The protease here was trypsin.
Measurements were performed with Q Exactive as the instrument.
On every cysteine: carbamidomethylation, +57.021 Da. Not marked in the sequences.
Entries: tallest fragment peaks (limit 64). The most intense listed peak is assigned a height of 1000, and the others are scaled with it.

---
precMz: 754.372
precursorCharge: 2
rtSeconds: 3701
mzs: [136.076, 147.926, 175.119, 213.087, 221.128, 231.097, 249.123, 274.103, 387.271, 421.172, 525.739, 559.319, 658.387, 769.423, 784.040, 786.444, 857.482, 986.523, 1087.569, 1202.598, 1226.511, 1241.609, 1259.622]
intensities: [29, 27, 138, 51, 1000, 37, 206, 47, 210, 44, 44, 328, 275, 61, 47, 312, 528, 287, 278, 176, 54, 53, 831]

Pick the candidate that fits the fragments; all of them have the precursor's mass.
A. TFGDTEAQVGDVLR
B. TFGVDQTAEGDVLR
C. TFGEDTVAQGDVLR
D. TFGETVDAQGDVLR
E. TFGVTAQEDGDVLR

(A)

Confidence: almost certain
Annotated peaks: a2 221.128; y12 1259.622; y8 857.482; y5 559.319; y7 786.444; y9 986.523; y10 1087.569; y6 658.387; y3 387.271; b2 249.123; y11 1202.598; y1 175.119; y7-NH3 769.423; y12-H2O 1241.609; int(TE-H2O) 213.087; int(GDT) 274.103; b4 421.172; int(TE) 231.097